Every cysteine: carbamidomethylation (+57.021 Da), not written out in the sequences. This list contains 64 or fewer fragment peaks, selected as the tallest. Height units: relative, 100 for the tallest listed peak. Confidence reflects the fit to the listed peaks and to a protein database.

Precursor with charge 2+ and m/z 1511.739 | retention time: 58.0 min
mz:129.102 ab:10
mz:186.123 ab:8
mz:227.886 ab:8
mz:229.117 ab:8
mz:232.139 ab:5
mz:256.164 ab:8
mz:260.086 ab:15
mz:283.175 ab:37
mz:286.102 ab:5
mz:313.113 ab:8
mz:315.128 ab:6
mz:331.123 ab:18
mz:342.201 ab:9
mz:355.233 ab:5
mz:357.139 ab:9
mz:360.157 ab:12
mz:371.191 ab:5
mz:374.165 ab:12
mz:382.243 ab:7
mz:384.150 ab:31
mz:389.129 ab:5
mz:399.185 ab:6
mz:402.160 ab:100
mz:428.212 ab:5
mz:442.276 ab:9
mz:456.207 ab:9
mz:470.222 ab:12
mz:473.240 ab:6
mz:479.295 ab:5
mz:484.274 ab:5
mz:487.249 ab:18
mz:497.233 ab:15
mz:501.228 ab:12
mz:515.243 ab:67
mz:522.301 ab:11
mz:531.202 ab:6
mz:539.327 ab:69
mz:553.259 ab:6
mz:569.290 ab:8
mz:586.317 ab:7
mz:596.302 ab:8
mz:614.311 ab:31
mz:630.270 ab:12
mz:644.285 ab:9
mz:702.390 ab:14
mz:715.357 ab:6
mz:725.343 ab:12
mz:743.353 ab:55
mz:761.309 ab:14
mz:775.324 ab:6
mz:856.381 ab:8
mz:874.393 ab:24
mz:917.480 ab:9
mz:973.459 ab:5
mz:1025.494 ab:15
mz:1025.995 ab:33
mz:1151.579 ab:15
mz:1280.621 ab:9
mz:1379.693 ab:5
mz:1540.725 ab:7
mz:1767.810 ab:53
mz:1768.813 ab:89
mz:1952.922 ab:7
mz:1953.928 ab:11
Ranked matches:
1. SGDAAIVEMVPGKPMCVESFSQYPPLGR: 99%
Modifications: only the fixed ones
Elemental formula: C132H208N34O41S3
Calculated monoisotopic mass: 3021.4398 Da
Bond coverage: 18 of 27
Precursor neutral mass: 3021.463 Da
Order not shown by the fragments: S1-D3, G12-K13, P14-C16, S19-F20, S21-Q22, P25-L26, G27-R28
Labelled peaks:
mz:129.102 ab:10 (none)
mz:186.123 ab:8 (int(GK))
mz:227.886 ab:8 (none)
mz:229.117 ab:8 (int(VE))
mz:232.139 ab:5 (y2)
mz:256.164 ab:8 (int(AAI))
mz:260.086 ab:15 (b3)
mz:283.175 ab:37 (int(PGK))
mz:286.102 ab:5 (none)
mz:313.113 ab:8 (b4-18)
mz:315.128 ab:6 (int(GDAA))
mz:331.123 ab:18 (b4)
mz:342.201 ab:9 (int(IVE))
mz:355.233 ab:5 (int(AAIV))
mz:357.139 ab:9 (none)
mz:360.157 ab:12 (int(VEM))
mz:371.191 ab:5 (int(DAAI))
mz:374.165 ab:12 (a5)
mz:382.243 ab:7 (int(VPGK))
mz:384.150 ab:31 (b5-18)
mz:389.129 ab:5 (int(PMC))
mz:399.185 ab:6 (none)
mz:402.160 ab:100 (b5)
mz:428.212 ab:5 (none)
mz:442.276 ab:9 (y4)
mz:456.207 ab:9 (none)
mz:470.222 ab:12 (none)
mz:473.240 ab:6 (int(IVEM))
mz:479.295 ab:5 (none)
mz:484.274 ab:5 (none)
mz:487.249 ab:18 (a6)
mz:497.233 ab:15 (b6-18)
mz:501.228 ab:12 (none)
mz:515.243 ab:67 (b6)
mz:522.301 ab:11 (y5-17)
mz:531.202 ab:6 (none)
mz:539.327 ab:69 (y5)
mz:553.259 ab:6 (none)
mz:569.290 ab:8 (none)
mz:586.317 ab:7 (a7)
mz:596.302 ab:8 (b7-18)
mz:614.311 ab:31 (b7)
mz:630.270 ab:12 (none)
mz:644.285 ab:9 (none)
mz:702.390 ab:14 (y6)
mz:715.357 ab:6 (a8)
mz:725.343 ab:12 (b8-18)
mz:743.353 ab:55 (b8)
mz:761.309 ab:14 (none)
mz:775.324 ab:6 (none)
mz:856.381 ab:8 (b9-18)
mz:874.393 ab:24 (b9)
mz:917.480 ab:9 (y8)
mz:973.459 ab:5 (b10)
mz:1025.494 ab:15 (y18^2)
mz:1025.995 ab:33 (y18^2+i)
mz:1151.579 ab:15 (y10)
mz:1280.621 ab:9 (y11)
mz:1379.693 ab:5 (y12)
mz:1540.725 ab:7 (none)
mz:1767.810 ab:53 (y15)
mz:1768.813 ab:89 (y15+i)
mz:1952.922 ab:7 (y17)
mz:1953.928 ab:11 (y17+i)

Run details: Taxonomy: Homo sapiens. Recorded for this sample: clinical group: histologically normal; time: fetal; material: heart; extract: basic reversed-phase peptide fractionation; method: basic reversed-phase fractionation, LTQ Orbitrap Elite; fraction: 28. Proteins were proteolysed with trypsin. Precursor fragmentation: HCD.